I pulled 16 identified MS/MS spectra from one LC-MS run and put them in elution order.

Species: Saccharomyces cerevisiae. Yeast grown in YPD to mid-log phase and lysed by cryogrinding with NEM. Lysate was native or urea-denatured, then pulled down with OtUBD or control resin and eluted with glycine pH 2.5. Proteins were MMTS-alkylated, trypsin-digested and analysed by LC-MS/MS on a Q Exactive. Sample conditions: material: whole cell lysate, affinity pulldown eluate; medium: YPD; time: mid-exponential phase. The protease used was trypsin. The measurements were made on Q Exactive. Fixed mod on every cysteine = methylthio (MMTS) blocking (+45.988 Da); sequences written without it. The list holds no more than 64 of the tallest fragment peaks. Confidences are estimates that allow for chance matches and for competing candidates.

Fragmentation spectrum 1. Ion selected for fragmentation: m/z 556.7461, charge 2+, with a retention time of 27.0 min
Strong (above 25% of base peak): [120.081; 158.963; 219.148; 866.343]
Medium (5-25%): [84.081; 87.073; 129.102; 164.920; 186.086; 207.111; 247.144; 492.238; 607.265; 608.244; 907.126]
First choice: FVSGDDGSNSK
Confidence in the match: 0.90
Also possible: none found
Molecular formula: C45H69N13O20
Monoisotopic mass: 1111.4782 Da
Explained intensity: 81%
Bond coverage: 3 of 10
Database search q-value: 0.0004
Peak annotations: 84.081 K-17 immonium, 120.081 F immonium, 129.102 y1-18, 219.148 a2, 247.144 b2, 492.238 y5, 607.265 y6, 866.343 y9

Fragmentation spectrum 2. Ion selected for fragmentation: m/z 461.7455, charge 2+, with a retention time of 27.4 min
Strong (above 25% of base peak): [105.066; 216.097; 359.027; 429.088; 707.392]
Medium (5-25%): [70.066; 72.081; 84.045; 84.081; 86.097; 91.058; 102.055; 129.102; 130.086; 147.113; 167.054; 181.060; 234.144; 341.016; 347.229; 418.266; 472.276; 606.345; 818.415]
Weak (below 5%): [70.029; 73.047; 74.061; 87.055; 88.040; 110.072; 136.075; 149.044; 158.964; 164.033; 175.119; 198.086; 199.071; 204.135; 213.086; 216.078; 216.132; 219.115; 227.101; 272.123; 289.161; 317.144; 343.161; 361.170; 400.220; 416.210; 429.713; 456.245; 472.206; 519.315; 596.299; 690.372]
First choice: SQTSTALSK
Confidence in the match: 0.99
Also possible: none found
Molecular formula: C37H67N11O16
Monoisotopic mass: 921.4767 Da
Explained intensity: 38%
Bond coverage: 7 of 8
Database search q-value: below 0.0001
Peak annotations: 74.061 T immonium, 84.045 Q-17 immonium, 84.081 K-17 immonium, 86.097 L/I immonium, 129.102 y1-18, 130.086 y1-17, 147.113 y1, 198.086 b2-18, 199.071 b2-17, 216.097 b2, 216.132 y2-18, 234.144 y2, 317.144 b3, 347.229 y3, 361.170 internal TSTA, 418.266 y4, 519.315 y5, 606.345 y6, 690.372 y7-17, 707.392 y7

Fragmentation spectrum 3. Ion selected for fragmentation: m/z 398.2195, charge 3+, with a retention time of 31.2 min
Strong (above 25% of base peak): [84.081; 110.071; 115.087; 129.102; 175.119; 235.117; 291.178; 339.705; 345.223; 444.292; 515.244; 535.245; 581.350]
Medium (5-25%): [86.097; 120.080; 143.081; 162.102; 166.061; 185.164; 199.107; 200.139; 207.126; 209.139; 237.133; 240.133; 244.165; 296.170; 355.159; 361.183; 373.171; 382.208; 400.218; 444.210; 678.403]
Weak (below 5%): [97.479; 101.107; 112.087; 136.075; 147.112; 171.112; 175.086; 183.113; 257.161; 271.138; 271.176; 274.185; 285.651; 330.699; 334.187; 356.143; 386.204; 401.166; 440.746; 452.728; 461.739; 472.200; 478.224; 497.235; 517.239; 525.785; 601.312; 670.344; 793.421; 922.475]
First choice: AAKEDPHVAVR
Confidence in the match: 0.99
Also possible: none found
Molecular formula: C51H85N17O16
Monoisotopic mass: 1191.6360 Da
Explained intensity: 73%
Bond coverage: 9 of 10
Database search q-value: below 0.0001
Peak annotations: 84.081 K-17 immonium, 101.107 K immonium, 110.071 H immonium, 112.087 R-17 immonium, 115.087 a2, 143.081 b2, 171.112 internal VA, 175.119 y1, 200.139 internal AK, 207.126 internal PH-28, 209.139 internal HV-28, 235.117 internal PH, 237.133 internal HV, 257.161 y2-17, 271.176 b3, 274.185 y2, 291.178 y5^2+, 334.187 internal PHV, 339.705 y6^2+, 345.223 y3, 355.159 internal KED-18, 373.171 internal KED, 382.208 b4-18, 400.218 b4, 444.210 internal AKED, 444.292 y4, 461.739 y8^2+, 497.235 b5-18, 515.244 b5, 525.785 y9^2+, 581.350 y5, 678.403 y6, 793.421 y7, 922.475 y8

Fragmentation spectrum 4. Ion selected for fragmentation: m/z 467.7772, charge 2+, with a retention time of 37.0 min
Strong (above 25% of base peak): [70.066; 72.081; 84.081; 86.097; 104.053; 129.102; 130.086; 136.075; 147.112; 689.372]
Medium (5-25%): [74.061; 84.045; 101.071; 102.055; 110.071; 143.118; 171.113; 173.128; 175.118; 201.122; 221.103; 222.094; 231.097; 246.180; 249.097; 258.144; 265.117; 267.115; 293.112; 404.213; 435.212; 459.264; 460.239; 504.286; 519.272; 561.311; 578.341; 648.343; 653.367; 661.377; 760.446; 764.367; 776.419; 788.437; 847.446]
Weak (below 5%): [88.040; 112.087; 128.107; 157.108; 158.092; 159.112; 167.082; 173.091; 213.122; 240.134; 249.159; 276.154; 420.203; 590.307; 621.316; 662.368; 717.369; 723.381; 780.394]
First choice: RVFTGQVK
Confidence in the match: 0.95
Also possible: none found
Molecular formula: C42H71N13O11
Monoisotopic mass: 933.5396 Da
Explained intensity: 56%
Bond coverage: 4 of 7
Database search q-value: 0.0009
Peak annotations: 72.081 V immonium, 74.061 T immonium, 84.045 Q-17 immonium, 84.081 K-17 immonium, 101.071 Q immonium, 112.087 R-17 immonium, 129.102 y1-18, 130.086 y1-17, 147.112 y1, 246.180 y2, 258.144 y5-17^2+, 459.264 parent-17^2+, 504.286 b4, 561.311 b5, 661.377 a6, 689.372 b6, 760.446 a7, 788.437 b7

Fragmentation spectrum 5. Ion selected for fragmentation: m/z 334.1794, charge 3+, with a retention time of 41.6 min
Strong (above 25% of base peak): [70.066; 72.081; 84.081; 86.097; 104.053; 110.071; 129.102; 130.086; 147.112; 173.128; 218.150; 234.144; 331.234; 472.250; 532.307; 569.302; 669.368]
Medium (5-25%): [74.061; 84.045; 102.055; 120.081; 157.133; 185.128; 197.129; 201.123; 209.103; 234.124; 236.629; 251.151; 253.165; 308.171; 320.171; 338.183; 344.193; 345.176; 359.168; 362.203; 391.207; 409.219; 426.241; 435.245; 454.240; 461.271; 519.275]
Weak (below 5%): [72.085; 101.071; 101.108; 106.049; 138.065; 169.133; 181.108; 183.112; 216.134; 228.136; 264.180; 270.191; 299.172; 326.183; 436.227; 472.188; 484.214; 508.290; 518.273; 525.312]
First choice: MSLHAVQSK
Confidence in the match: 0.99
Also possible: none found
Molecular formula: C42H73N13O13S
Monoisotopic mass: 999.5172 Da
Explained intensity: 67%
Bond coverage: 7 of 8
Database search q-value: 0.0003
Peak annotations: 72.081 V immonium, 74.061 y1^2+, 84.045 Q-17 immonium, 84.081 K-17 immonium, 86.097 L/I immonium, 101.071 Q immonium, 101.108 K immonium, 104.053 M immonium, 110.071 H immonium, 129.102 y1-18, 130.086 y1-17, 147.112 y1, 173.128 internal SL-28, 181.108 internal HA-28, 183.112 internal SL-18, 201.123 internal SL, 209.103 internal HA, 216.134 y2-18, 228.136 internal VQ, 234.144 y2, 251.151 internal LH, 299.172 internal AVQ, 308.171 internal HAV, 320.171 b6^2+, 326.183 y6-18^2+, 338.183 internal SLH, 344.193 y3-18, 345.176 y3-17, 362.203 y3, 409.219 internal SLHA, 426.241 y8-18^2+, 435.245 y8^2+, 436.227 internal HAVQ, 461.271 y4, 532.307 y5, 669.368 y6

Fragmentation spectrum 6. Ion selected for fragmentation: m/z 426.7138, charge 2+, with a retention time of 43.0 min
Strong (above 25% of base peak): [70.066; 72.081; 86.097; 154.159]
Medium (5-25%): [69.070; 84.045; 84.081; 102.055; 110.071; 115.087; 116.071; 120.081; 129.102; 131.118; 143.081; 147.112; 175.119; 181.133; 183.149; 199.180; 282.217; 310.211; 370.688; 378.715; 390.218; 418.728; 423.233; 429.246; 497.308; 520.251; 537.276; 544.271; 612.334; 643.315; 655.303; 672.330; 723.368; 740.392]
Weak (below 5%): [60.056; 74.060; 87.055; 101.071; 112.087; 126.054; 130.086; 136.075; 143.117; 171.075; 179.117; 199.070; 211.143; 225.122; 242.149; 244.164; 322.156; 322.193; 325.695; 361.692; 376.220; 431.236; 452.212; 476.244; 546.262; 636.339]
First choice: ESVNTFR
Confidence in the match: 0.99
Also possible: none found
Molecular formula: C36H57N11O13
Monoisotopic mass: 851.4137 Da
Explained intensity: 22%
Bond coverage: 6 of 6
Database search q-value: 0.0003
Peak annotations: 72.081 V immonium, 74.060 T immonium, 84.045 E-18 immonium, 87.055 N immonium, 102.055 a1, 112.087 R-17 immonium, 120.081 F immonium, 175.119 y1, 199.070 b2-18, 322.193 y2, 423.233 y3, 520.251 y4-17, 537.276 y4, 636.339 y5, 723.368 y6

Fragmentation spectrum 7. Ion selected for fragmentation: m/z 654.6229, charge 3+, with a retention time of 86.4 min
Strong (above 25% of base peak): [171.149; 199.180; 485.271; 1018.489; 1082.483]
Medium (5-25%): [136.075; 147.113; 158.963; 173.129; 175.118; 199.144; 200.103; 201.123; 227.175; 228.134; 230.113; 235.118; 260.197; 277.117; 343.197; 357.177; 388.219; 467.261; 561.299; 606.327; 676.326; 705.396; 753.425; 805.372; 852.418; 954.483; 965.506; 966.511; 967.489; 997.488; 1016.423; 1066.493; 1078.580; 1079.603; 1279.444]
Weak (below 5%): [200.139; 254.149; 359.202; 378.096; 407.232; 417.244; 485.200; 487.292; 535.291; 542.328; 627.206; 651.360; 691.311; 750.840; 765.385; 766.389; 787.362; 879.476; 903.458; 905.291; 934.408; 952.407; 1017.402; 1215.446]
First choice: VVCNPHEYNIM[Oxidation]DPPSGK
Confidence in the match: 0.90
Also possible: none found
Molecular formula: C83H128N22O27S3
Monoisotopic mass: 1960.8481 Da
Explained intensity: 30%
Bond coverage: 5 of 16
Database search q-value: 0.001
Peak annotations: 136.075 Y immonium, 147.113 y1, 171.149 a2, 199.144 b2, 388.219 y4, 467.261 y5-18, 485.271 y5, 750.840 y13^2+

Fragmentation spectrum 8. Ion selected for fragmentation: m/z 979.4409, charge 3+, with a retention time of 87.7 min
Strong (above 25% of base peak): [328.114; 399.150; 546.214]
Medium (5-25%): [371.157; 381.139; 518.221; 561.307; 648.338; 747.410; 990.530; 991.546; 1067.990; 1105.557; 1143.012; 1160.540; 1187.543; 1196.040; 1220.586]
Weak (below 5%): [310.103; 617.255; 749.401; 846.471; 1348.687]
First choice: [Gln->pyro-Glu]-QSEAFAGQNEDEADLKDDGSVVSGSNKR
Confidence in the match: 0.90
Also possible: none found
Molecular formula: C119H186N36O51
Monoisotopic mass: 2935.3068 Da
Explained intensity: 96%
Bond coverage: 13 of 27
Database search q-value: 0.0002
Peak annotations: 310.103 b3-18, 328.114 b3, 371.157 a4, 381.139 b4-18, 399.150 b4, 518.221 a5, 546.214 b5, 561.307 y5, 617.255 b6, 648.338 y6, 747.410 y7, 846.471 y8, 990.530 y10, 1067.990 y20^2+, 1105.557 y11, 1160.540 y22^2+, 1187.543 y23-17^2+, 1196.040 y23^2+, 1220.586 y12, 1348.687 y13

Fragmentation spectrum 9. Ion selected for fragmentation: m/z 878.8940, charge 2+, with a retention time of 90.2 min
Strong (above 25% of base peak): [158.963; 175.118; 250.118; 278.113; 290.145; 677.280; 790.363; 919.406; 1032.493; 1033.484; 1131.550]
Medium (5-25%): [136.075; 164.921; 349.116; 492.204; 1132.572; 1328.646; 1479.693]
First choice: NYSNM[Oxidation]VLELNASDDR
Confidence in the match: 0.99
Also possible: none found
Molecular formula: C71H113N21O29S
Monoisotopic mass: 1755.7734 Da
Explained intensity: 80%
Bond coverage: 9 of 14
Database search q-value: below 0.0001
Peak annotations: 136.075 Y immonium, 175.118 y1, 250.118 a2, 278.113 b2, 290.145 y2, 349.116 internal SNM[Oxidation], 492.204 y4, 677.280 y6, 790.363 y7, 919.406 y8, 1032.493 y9, 1131.550 y10, 1328.646 y12-64

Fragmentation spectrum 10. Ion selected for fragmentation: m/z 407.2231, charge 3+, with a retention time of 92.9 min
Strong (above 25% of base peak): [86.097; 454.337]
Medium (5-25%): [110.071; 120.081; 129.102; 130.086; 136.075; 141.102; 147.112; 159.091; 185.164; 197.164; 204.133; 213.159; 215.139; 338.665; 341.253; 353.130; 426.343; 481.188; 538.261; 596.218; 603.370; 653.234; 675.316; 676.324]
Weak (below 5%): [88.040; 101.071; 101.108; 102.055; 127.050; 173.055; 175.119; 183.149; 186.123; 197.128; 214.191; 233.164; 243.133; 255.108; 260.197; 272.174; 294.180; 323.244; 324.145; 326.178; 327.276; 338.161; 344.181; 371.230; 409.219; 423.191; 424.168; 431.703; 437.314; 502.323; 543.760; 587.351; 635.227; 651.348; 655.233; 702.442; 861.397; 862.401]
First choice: KIVILGDGACGK
Confidence in the match: 0.90
Also possible: KLVIIGDGACGK - 0.05
Leucine and isoleucine cannot be told apart here.
Molecular formula: C52H94N14O15S2
Monoisotopic mass: 1218.6465 Da
Explained intensity: 60%
Bond coverage: 9 of 11
Peak annotations for the first candidate: 86.097 L/I immonium, 88.040 D immonium, 101.108 a1, 129.102 y1-18, 130.086 y1-17, 147.112 y1, 173.055 internal GD, 185.164 internal IV-28, 186.123 y2-18, 204.133 y2, 213.159 internal IV, 214.191 a2, 323.244 b3-18, 341.253 b3, 353.130 y3, 424.168 y4, 426.343 a4, 437.314 b4-17, 454.337 b4, 481.188 y5, 596.218 y6, 635.227 y7-18, 653.234 y7, 861.397 y9-18

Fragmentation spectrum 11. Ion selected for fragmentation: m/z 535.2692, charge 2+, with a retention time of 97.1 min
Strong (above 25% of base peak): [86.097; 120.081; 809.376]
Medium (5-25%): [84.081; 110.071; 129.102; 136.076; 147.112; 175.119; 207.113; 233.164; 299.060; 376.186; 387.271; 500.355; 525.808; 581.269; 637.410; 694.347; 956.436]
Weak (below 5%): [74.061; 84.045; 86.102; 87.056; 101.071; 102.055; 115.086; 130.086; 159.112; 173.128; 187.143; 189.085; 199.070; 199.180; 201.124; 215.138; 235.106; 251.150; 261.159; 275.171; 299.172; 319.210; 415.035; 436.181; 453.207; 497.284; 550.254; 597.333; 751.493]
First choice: IFDIQYDR
Confidence in the match: 0.99
Also possible: none found
Molecular formula: C49H72N12O15
Monoisotopic mass: 1068.5240 Da
Explained intensity: 63%
Bond coverage: 6 of 7
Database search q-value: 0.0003
Peak annotations: 84.045 Q-17 immonium, 86.097 L/I immonium, 101.071 Q immonium, 120.081 F immonium, 136.076 Y immonium, 175.119 y1, 233.164 a2, 261.159 b2, 376.186 b3, 436.181 y3-17, 453.207 y3, 581.269 y4, 694.347 y5, 809.376 y6, 956.436 y7

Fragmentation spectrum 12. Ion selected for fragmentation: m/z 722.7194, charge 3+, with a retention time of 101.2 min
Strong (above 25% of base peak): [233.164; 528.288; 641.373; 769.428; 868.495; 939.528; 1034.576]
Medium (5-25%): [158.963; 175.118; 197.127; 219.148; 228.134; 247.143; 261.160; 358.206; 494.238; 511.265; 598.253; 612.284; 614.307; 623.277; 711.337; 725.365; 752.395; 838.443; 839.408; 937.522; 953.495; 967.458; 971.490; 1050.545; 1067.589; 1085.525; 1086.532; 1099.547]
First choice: FISSTAHNLQQAVQLPQQR
Confidence in the match: 0.99
Also possible: none found
Molecular formula: C94H152N30O29
Monoisotopic mass: 2165.1341 Da
Explained intensity: 73%
Bond coverage: 9 of 18
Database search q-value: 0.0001
Peak annotations: 175.118 y1, 228.134 internal NL, 233.164 a2, 261.160 b2, 511.265 y4-17, 528.288 y4, 614.307 b11^2+, 641.373 y5, 752.395 y6-17, 769.428 y6, 868.495 y7, 939.528 y8, 953.495 y17^2+, 971.490 b9, 1067.589 y9, 1099.547 b10

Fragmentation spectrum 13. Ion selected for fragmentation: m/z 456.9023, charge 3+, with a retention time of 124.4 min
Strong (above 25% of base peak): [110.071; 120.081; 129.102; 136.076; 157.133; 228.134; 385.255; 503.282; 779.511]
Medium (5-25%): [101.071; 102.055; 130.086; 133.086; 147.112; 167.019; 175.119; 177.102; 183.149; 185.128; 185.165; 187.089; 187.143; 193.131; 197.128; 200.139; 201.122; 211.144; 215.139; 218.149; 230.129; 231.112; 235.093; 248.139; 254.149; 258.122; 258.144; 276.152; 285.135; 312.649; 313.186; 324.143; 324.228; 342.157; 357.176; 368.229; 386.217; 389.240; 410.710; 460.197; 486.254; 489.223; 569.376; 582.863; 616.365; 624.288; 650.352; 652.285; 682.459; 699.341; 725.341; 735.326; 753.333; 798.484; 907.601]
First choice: GFHFYTLNLEK
Confidence in the match: 0.99
Also possible: none found
Molecular formula: C66H93N15O17
Monoisotopic mass: 1367.6874 Da
Explained intensity: 45%
Bond coverage: 8 of 10
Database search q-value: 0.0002
Peak annotations: 102.055 E immonium, 110.071 H immonium, 120.081 F immonium, 129.102 y1-18, 130.086 y1-17, 136.076 Y immonium, 147.112 y1, 177.102 a2, 187.089 b2-18, 258.144 y2-18, 276.152 y2, 324.143 b3-18, 342.157 b3, 357.176 internal NLE, 389.240 y3, 486.254 y4-17, 489.223 b4, 503.282 y4, 616.365 y5, 624.288 a5, 652.285 b5, 725.341 a6, 735.326 b6-18, 753.333 b6
Probably co-isolated: ALQFKPLIAPIR [z=3] - 175.119 y1, 185.128 b2, 313.186 b3, 385.255 y3, 569.376 y5, 682.459 y6, 779.511 y7, 798.484 b7, 907.601 y8

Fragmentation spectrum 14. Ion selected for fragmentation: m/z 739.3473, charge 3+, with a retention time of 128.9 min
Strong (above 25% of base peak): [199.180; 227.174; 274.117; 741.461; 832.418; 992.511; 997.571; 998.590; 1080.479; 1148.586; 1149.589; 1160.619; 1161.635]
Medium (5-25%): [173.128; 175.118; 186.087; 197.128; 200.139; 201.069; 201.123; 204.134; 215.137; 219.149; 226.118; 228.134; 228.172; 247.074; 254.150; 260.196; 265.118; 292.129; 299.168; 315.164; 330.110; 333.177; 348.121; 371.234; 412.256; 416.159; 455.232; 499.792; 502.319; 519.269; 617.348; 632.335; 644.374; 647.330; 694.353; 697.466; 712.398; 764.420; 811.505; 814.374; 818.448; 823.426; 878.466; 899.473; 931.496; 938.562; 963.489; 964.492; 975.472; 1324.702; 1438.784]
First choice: GSFINIAQM[Oxidation]SACVGQQSVEGK
Confidence in the match: 0.90
Also possible: none found
Molecular formula: C91H150N26O32S3
Monoisotopic mass: 2215.0072 Da
Explained intensity: 22%
Bond coverage: 9 of 20
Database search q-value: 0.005
Peak annotations: 204.134 y2, 274.117 b3-18, 292.129 b3, 299.168 internal NIA, 315.164 y3-18, 333.177 y3, 412.256 internal INIA, 519.269 y5, 632.335 b6, 647.330 y6, 832.418 y8, 931.496 y9, 1080.479 y10

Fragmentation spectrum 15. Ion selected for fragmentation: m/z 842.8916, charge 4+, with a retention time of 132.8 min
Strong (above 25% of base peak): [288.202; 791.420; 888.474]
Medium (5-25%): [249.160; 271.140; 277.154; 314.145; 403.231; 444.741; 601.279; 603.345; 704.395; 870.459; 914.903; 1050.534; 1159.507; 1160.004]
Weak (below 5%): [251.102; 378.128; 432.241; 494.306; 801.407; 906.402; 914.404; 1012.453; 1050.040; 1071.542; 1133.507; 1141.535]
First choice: IYFTEKDDNKTNNEDLFDDYPSTSLDIR
Confidence in the match: 0.90
Also possible: none found
Molecular formula: C147H218N36O55
Monoisotopic mass: 3367.5368 Da
Explained intensity: 85%
Bond coverage: 10 of 27
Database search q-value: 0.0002
Peak annotations: 249.160 a2, 277.154 b2, 288.202 y2, 378.128 internal FDD, 403.231 y3, 444.741 y8^2+, 601.279 internal PSTSLD, 603.345 y5, 704.395 y6, 791.420 y7, 870.459 y8-18, 888.474 y8, 914.404 b15^2+, 914.903 b15^2+ isotope, 1012.453 b8, 1159.507 b19^2+, 1160.004 b19^2+ isotope

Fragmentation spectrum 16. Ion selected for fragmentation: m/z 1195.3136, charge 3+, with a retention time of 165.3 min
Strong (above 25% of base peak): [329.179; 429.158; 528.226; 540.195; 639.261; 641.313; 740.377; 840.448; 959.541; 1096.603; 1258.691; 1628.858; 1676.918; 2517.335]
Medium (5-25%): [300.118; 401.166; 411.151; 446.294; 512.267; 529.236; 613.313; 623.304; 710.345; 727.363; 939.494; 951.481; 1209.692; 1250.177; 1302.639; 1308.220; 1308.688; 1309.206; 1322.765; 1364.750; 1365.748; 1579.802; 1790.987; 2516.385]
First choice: SIQPSDEVLVPITEASQLPQELIHGTNLQSVIK
Confidence in the match: 0.90
Also possible: none found
Molecular formula: C158H263N41O53
Monoisotopic mass: 3582.9145 Da
Explained intensity: 63%
Bond coverage: 11 of 32
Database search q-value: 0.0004
Peak annotations: 300.118 internal PSD, 329.179 b3, 429.158 internal PSDE, 446.294 y4, 512.267 internal PITEA, 528.226 internal PSDEV, 641.313 internal PSDEVL, 951.481 b9-18, 959.541 y9, 1096.603 y10, 1209.692 y11, 1250.177 y23-17^2+, 1258.691 y23^2+, 1308.220 y24^2+, 1322.765 y12, 1364.750 y25^2+, 1579.802 b15, 1676.918 y15, 2516.385 y23